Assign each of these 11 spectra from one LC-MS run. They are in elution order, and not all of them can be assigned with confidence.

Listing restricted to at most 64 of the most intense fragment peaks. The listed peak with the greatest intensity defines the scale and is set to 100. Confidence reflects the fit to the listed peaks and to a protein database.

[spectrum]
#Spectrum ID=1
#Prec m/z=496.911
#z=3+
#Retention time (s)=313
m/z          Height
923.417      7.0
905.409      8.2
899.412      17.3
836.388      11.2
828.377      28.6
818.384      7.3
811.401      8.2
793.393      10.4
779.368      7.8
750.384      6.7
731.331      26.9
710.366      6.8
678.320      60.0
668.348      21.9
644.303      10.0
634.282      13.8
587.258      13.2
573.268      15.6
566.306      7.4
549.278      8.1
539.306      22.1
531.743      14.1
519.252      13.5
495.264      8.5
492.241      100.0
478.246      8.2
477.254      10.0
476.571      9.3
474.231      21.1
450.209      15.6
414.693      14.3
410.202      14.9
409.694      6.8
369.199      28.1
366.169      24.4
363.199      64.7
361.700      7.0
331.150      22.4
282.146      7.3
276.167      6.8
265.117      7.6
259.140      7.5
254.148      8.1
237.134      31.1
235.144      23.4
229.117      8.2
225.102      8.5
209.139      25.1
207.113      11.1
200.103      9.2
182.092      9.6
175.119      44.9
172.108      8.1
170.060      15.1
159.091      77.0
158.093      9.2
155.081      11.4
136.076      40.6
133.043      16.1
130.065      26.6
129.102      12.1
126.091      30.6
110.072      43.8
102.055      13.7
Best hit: HVK[Carbamyl]SASGTWESTR 0.90
Annotation: imm E at 102.055, imm H at 110.072, y1-NH3 at 158.093, imm W at 159.091, y1 at 175.119, a2 at 209.139, b2 at 237.134, y2-NH3 at 259.140, y2 at 276.167, y5-NH3²⁺ at 331.150, y3 at 363.199, y7-H2O²⁺ at 409.694, y4-H2O at 474.231, b4-H2O at 477.254, y4 at 492.241, b4 at 495.264, b5-NH3 at 549.278, b5 at 566.306, y5 at 678.320, y6 at 779.368, b8-H2O at 793.393, b8 at 811.401, y7-H2O at 818.384, y7 at 836.388, y8-H2O at 905.409, y8 at 923.417

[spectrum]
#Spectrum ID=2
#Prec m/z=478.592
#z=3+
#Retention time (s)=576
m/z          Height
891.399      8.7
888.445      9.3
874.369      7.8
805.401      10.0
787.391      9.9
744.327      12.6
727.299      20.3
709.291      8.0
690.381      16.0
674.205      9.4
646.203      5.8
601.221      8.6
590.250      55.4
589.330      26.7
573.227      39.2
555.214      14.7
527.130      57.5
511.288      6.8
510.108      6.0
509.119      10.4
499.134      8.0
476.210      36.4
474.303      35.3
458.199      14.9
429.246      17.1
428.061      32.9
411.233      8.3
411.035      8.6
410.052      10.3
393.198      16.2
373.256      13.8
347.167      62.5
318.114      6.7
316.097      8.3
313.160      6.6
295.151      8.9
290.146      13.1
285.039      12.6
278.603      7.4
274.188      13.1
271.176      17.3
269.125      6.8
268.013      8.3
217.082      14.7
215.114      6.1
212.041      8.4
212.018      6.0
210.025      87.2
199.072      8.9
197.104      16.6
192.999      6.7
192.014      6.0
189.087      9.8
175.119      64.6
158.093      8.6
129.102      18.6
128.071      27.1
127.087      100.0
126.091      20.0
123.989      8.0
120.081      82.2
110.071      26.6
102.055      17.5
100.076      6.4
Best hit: VK[Carbamyl]SAVTDTDTVVR 0.85; or [Carbamyl]-VKSAVTDTDTVVR 0.05
Annotation (best match): b2-H2O²⁺ at 127.087, y1-NH3 at 158.093, y1 at 175.119, b2 at 271.176, y2 at 274.188, y3 at 373.256, b4-H2O at 411.233, b4 at 429.246, y4 at 474.303, b5-NH3 at 511.288, y5 at 589.330, y6 at 690.381, y7-H2O at 787.391, y7 at 805.401, y8-H2O at 888.445

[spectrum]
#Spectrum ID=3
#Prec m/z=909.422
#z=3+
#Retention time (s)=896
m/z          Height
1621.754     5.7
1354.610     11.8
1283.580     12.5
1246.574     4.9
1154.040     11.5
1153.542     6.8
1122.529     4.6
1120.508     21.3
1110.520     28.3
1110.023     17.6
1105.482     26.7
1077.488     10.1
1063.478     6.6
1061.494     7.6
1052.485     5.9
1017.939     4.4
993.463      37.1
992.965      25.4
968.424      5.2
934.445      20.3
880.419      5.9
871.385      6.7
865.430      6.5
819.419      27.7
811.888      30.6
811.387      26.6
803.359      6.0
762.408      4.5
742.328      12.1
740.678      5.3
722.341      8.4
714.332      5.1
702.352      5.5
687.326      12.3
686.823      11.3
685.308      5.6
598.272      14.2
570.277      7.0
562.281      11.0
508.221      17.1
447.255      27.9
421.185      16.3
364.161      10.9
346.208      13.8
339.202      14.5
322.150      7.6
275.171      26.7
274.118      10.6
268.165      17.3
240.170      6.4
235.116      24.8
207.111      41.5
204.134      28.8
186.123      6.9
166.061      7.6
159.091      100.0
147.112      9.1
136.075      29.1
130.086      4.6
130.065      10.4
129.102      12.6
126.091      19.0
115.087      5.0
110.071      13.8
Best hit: AYWSPHPEHPK[Carbamyl]AYGENGSLDTAAGK 0.85
Annotation: imm H at 110.071, y1-H2O at 129.102, y1-NH3 at 130.086, imm Y at 136.075, y1 at 147.112, imm W at 159.091, y2-H2O at 186.123, y2 at 204.134, a2 at 207.111, internal WS at 274.118, y3 at 275.171, internal SPH at 322.150, y4 at 346.208, internal HPE at 364.161, b3 at 421.185, y5 at 447.255, b4 at 508.221, y6 at 562.281, internal PHPEH at 598.272, b11²⁺ at 687.326, b12-NH3²⁺ at 714.332, b6 at 742.328, y16²⁺ at 811.387, y16²⁺+i at 811.888, y9 at 819.419, b8 at 968.424, y19²⁺ at 992.965, y19²⁺+i at 993.463, b18-NH3²⁺ at 1017.939, y20-H2O²⁺ at 1052.485, y20²⁺ at 1061.494, a9 at 1077.488, b9 at 1105.482, y21²⁺ at 1110.023, y21²⁺+i at 1110.520, y22²⁺ at 1153.542, y22²⁺+i at 1154.040, y23²⁺ at 1246.574

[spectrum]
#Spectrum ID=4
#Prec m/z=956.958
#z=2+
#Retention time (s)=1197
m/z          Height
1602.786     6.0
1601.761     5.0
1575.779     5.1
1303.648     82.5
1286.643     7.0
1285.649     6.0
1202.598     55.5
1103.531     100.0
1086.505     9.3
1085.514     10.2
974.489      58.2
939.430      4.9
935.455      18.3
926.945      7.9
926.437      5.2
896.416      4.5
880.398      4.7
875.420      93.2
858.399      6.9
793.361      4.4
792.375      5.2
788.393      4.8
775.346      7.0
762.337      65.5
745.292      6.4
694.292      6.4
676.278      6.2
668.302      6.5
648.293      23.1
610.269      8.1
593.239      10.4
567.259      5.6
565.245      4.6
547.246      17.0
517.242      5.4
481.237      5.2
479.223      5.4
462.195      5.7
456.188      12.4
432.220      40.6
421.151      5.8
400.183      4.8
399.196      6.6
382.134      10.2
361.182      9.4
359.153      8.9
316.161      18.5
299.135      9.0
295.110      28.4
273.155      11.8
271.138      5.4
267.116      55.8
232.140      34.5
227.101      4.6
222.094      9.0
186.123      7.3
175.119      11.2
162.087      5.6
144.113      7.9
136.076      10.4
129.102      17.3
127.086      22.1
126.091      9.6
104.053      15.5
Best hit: MYSGK[Carbamyl]TVEVLNTDAEGR 0.90
Annotation: imm M at 104.053, imm Y at 136.076, y1 at 175.119, y2 at 232.140, a2 at 267.116, internal K[Carbamyl]T at 273.155, b2 at 295.110, internal SGK[Carbamyl] at 316.161, y3 at 361.182, b4-H2O at 421.151, y4 at 432.220, internal YSGK[Carbamyl] at 479.223, y5 at 547.246, b5-NH3 at 593.239, b5 at 610.269, y6 at 648.293, b6-NH3 at 694.292, y7 at 762.337, b7-H2O at 792.375, b7-NH3 at 793.361, y8-NH3 at 858.399, y8 at 875.420, b8 at 939.430, y9 at 974.489, y10-H2O at 1085.514, y10-NH3 at 1086.505, y10 at 1103.531, y11 at 1202.598, y12 at 1303.648, y15-NH3 at 1601.761

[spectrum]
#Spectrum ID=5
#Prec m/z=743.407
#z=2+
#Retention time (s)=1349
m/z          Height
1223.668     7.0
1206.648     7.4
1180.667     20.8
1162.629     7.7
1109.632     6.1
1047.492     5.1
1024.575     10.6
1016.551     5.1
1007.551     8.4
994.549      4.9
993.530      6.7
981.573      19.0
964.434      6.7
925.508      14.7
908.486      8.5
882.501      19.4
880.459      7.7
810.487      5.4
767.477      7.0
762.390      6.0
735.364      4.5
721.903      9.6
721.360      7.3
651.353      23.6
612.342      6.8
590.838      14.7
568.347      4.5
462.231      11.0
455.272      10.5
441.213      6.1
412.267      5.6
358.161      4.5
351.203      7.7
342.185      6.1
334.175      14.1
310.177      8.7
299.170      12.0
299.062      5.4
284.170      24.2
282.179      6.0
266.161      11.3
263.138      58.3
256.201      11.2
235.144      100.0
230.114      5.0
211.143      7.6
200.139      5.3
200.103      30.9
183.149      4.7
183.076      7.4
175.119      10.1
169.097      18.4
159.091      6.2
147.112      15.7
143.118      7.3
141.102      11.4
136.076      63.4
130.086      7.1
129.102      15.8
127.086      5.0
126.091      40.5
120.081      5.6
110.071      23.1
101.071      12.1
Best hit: YVAQVDELLK[Carbamyl]HK 0.85
Annotation: imm Q at 101.071, imm H at 110.071, y1-H2O at 129.102, y1-NH3 at 130.086, imm Y at 136.076, y1 at 147.112, internal AQ at 200.103, a2 at 235.144, b2 at 263.138, y2-H2O at 266.161, y2 at 284.170, internal VAQ at 299.170, b3 at 334.175, internal DEL at 358.161, y3 at 455.272, b4 at 462.231, y10²⁺ at 612.342, y6 at 810.487, y7-NH3 at 908.486, y7 at 925.508, y8-NH3 at 1007.551, y8 at 1024.575, y10-NH3 at 1206.648, y10 at 1223.668

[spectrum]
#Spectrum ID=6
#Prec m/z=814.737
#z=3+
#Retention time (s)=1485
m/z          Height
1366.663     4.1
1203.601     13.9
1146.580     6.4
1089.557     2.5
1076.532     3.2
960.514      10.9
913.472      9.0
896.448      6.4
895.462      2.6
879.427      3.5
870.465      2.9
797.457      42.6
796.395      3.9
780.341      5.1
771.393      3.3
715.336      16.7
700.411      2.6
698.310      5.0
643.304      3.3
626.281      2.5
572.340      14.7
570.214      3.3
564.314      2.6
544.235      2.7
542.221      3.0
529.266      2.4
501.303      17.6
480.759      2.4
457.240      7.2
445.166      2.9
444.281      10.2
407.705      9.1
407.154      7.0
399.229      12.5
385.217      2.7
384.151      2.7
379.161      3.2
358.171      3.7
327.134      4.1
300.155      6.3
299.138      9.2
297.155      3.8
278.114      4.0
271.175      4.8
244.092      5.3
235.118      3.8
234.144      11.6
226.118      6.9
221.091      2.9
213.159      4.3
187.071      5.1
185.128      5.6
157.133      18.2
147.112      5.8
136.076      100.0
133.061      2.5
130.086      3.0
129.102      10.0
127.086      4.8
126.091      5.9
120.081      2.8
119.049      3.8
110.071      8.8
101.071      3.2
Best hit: VK[Carbamyl]NSGADVVYYGGEYPQAGPLSK 0.65; or [Carbamyl]-VKNSGADVVYYGGEYPQAGPLSK 0.25
Annotation (best match): imm Q at 101.071, b2-H2O²⁺ at 127.086, y1-H2O at 129.102, y1-NH3 at 130.086, imm Y at 136.076, y1 at 147.112, internal AD at 187.071, internal YG at 221.091, internal PQ at 226.118, y2 at 234.144, internal GAD at 244.092, b2 at 271.175, internal YGG at 278.114, internal PQA at 297.155, internal YY-CO at 299.138, internal YY at 327.134, b7²⁺ at 358.171, b3 at 385.217, y8²⁺ at 399.229, internal YGGE at 407.154, b8²⁺ at 407.705, y4 at 444.281, b9²⁺ at 457.240, y9²⁺ at 480.759, y5 at 501.303, internal PQAGPL at 564.314, y6 at 572.340, b7-NH3 at 698.310, b7 at 715.336, b8-H2O at 796.395, y8 at 797.457, b9-H2O at 895.462, b9-NH3 at 896.448, b9 at 913.472, y9 at 960.514, b10 at 1076.532, y10 at 1089.557, y11 at 1146.580, y12 at 1203.601, y13 at 1366.663

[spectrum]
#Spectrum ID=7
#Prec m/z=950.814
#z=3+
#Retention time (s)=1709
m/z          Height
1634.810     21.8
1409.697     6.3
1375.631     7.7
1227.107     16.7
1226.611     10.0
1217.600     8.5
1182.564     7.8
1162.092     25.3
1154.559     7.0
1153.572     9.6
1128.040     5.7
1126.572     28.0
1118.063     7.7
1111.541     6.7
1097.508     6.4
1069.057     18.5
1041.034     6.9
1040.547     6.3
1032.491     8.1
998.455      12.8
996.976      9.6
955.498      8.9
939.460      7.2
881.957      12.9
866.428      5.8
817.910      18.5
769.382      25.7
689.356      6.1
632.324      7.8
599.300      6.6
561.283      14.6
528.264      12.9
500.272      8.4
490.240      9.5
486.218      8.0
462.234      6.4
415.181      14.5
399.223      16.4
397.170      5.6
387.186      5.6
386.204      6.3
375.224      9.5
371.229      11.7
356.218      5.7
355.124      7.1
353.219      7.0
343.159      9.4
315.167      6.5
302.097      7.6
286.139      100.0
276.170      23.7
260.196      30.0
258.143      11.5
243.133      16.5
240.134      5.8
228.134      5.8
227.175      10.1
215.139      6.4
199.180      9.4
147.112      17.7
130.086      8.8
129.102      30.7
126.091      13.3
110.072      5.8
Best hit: GDLLEAN[Deamidated]GGIFKPQGK[Acetyl]AINDHAADDIK 0.90
Annotation: imm H at 110.072, imm K(ac)-NH3 at 126.091, y1-H2O at 129.102, y1-NH3 at 130.086, y1 at 147.112, internal LL-CO at 199.180, internal LE-CO at 215.139, internal LL at 227.175, internal GK[Acetyl] at 228.134, internal LE at 243.133, a3 at 258.143, y2 at 260.196, internal FK at 276.170, b3 at 286.139, internal ADD at 302.097, internal IND at 343.159, internal LLE at 356.218, a4 at 371.229, y3 at 375.224, b4 at 399.223, internal ADDI at 415.181, a5 at 500.272, b5 at 528.264, y5 at 561.283, b6 at 599.300, y6 at 632.324, y7 at 769.382, y15²⁺ at 817.910, y16²⁺ at 881.957, y17²⁺ at 955.498, y9 at 998.455, y19²⁺ at 1040.547, y20²⁺ at 1069.057, y10 at 1111.541, y21-NH3²⁺ at 1118.063, y21²⁺ at 1126.572, y22-NH3²⁺ at 1153.572, y22²⁺ at 1162.092, y11 at 1182.564, y23-H2O²⁺ at 1217.600, y23²⁺ at 1226.611, y23²⁺+i at 1227.107, y13 at 1409.697, y15 at 1634.810

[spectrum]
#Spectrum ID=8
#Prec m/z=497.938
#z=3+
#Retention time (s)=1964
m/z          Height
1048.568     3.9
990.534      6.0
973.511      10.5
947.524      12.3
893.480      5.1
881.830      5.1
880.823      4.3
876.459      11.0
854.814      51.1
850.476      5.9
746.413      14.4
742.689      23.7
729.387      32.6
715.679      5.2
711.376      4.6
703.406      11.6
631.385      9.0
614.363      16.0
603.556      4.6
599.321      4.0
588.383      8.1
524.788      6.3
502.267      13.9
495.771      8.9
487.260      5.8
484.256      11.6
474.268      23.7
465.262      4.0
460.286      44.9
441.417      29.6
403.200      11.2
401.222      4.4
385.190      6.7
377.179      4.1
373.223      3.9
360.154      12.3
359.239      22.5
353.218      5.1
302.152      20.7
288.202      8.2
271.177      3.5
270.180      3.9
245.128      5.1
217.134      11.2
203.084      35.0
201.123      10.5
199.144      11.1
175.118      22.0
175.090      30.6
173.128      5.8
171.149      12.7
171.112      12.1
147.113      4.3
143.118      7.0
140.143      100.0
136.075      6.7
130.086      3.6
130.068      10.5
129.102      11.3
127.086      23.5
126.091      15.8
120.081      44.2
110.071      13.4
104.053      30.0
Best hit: MAVVTPFDK[Carbamyl]TALR 0.90
Annotation: imm M at 104.053, imm F at 120.081, internal AV-CO at 143.118, internal AV at 171.112, internal VV-CO at 171.149, internal VT-CO at 173.128, a2 at 175.090, y1 at 175.118, internal VV at 199.144, internal VT at 201.123, b2 at 203.084, internal PF-CO at 217.134, internal PF at 245.128, internal AVV at 270.180, y2-NH3 at 271.177, y2 at 288.202, b3 at 302.152, y3 at 359.239, internal PFD at 360.154, a4 at 373.223, b4 at 401.222, y4 at 460.286, b5-H2O at 484.256, y8-NH3²⁺ at 487.260, y8²⁺ at 495.771, b5 at 502.267, b6 at 599.321, y5-NH3 at 614.363, y5 at 631.385, y6-NH3 at 729.387, y6 at 746.413, y7-NH3 at 876.459, y7 at 893.480, y8-NH3 at 973.511, y8 at 990.534

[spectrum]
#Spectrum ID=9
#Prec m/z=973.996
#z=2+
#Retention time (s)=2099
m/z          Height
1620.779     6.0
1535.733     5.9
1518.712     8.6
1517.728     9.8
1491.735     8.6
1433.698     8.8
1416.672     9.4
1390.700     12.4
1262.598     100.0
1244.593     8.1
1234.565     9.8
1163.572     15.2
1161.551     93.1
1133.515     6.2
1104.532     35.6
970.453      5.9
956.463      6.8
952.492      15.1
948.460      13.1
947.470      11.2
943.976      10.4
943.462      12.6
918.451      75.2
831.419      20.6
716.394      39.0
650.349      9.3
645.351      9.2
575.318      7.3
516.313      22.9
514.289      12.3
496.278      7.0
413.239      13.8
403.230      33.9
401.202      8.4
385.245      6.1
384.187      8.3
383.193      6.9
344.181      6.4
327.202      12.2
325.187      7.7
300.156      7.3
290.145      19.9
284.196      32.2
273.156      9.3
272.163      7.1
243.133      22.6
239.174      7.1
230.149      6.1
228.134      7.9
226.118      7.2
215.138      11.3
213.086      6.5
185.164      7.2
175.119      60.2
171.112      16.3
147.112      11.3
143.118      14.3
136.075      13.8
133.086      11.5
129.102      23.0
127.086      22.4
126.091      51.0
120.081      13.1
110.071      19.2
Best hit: GLIETK[Acetyl]TGWSDAEILDR isolated at M+1 0.99
Annotation: imm K(ac)-NH3 at 126.091, a2 at 143.118, b2 at 171.112, y1 at 175.119, internal IE-CO at 215.138, internal IE at 243.133, b3 at 284.196, y2 at 290.145, internal IET at 344.181, internal ETK[Acetyl]-H2O at 383.193, a4 at 385.245, internal ETK[Acetyl] at 401.202, y3 at 403.230, b4 at 413.239, b5-H2O at 496.278, b5 at 514.289, y4 at 516.313, y5 at 645.351, y6 at 716.394, y7 at 831.419, y8 at 918.451, y9 at 1104.532, y10 at 1161.551, y11-H2O at 1244.593, y11 at 1262.598

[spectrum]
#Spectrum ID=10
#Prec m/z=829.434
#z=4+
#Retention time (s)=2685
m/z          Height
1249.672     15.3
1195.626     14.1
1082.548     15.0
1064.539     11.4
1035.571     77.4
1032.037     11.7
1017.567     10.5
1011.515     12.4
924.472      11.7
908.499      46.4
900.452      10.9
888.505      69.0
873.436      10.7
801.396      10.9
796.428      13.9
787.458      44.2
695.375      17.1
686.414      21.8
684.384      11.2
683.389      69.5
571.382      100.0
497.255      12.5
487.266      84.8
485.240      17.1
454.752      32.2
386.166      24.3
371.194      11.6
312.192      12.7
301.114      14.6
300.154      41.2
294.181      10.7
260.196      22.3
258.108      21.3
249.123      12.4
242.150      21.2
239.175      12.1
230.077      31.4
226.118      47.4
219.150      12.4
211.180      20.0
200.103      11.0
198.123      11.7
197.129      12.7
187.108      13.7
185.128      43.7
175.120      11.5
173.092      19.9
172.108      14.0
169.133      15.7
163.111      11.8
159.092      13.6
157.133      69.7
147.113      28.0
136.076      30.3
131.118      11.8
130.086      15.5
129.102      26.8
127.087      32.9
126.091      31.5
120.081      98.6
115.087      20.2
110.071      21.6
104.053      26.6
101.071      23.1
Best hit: ALDAGGPLTQSALTK[Acetyl]NDVQAADVFTTDPTIIK isolated at M+1 0.90; or ALDAGGPLTQSALTK[Acetyl]N[Deamidated]DVQAADVFTTDPTIIK 0.05
Annotation (best match): imm Q at 101.071, imm F at 120.081, imm K(ac)-NH3 at 126.091, y1-H2O at 129.102, y1-NH3 at 130.086, y1 at 147.113, a2 at 157.133, internal QA-CO at 172.108, b2 at 185.128, internal QA at 200.103, internal ND at 230.077, internal FT at 249.123, internal AAD at 258.108, y2 at 260.196, internal PLT-H2O at 294.181, b3 at 300.154, internal DAGG at 301.114, internal PLT at 312.192, b4 at 371.194, internal QAAD at 386.166, b6 at 485.240, y5 at 571.382, y6 at 686.414, b8 at 695.375, y7 at 787.458, b9 at 796.428, y8 at 888.505, b10 at 924.472, b11 at 1011.515, y9-H2O at 1017.567, y9 at 1035.571, b12-H2O at 1064.539, b12 at 1082.548, b13 at 1195.626, y11 at 1249.672

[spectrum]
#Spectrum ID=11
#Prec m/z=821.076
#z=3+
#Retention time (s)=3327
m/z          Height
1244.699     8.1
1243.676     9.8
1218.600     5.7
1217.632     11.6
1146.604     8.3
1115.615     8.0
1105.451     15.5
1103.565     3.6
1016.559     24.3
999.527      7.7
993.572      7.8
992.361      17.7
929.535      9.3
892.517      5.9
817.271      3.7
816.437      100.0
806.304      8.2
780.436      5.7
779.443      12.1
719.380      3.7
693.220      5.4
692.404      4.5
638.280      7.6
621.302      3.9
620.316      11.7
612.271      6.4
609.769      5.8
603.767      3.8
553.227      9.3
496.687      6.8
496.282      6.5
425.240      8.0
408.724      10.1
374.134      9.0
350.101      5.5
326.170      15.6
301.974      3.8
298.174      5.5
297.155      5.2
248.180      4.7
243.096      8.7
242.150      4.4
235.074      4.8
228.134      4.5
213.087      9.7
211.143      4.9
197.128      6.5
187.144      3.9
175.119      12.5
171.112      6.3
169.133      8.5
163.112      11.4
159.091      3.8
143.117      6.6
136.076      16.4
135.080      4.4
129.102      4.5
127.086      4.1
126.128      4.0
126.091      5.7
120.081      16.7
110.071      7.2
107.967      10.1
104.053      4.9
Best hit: M[Oxidation]SDPDMIEGIIGAVSIPVMAK[Formyl]SR 0.90
Annotation: imm M at 104.053, internal GI-CO at 143.117, internal PV-CO at 169.133, internal GI at 171.112, y1 at 175.119, internal PV at 197.128, internal IP at 211.143, internal DP at 213.087, internal AK[Formyl] at 228.134, b2 at 235.074, internal IGA at 242.150, internal SIP at 298.174, b3 at 350.101, y7²⁺ at 408.724, y5 at 620.316, b6 at 693.220, y6 at 719.380, b7 at 806.304, y7 at 816.437, y8 at 929.535, b9 at 992.361, y9-NH3 at 999.527, y9 at 1016.559, b10 at 1105.451, y10 at 1115.615, y12 at 1243.676

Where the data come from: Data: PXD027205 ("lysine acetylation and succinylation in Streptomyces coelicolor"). The material is from Streptomyces coelicolor. The study maps lysine acetylation and succinylation in Streptomyces coelicolor and tests how deleting the sirtuin-type deacylases CobB1 and CobB2 changes them. Wild type was profiled for the acetylome, and wild type, ∆SccobB1 and ∆SccobB2 were quantified in three biological replicates after antibody enrichment of acetylated or succinylated peptides. Sample conditions: strain: M145; material: mycelium cells; medium: TSB with 50 mM glucose; time: log phase, 2 days. Proteolytic enzyme: trypsin. Data were collected with HCD fragmentation on Q Exactive HF-X.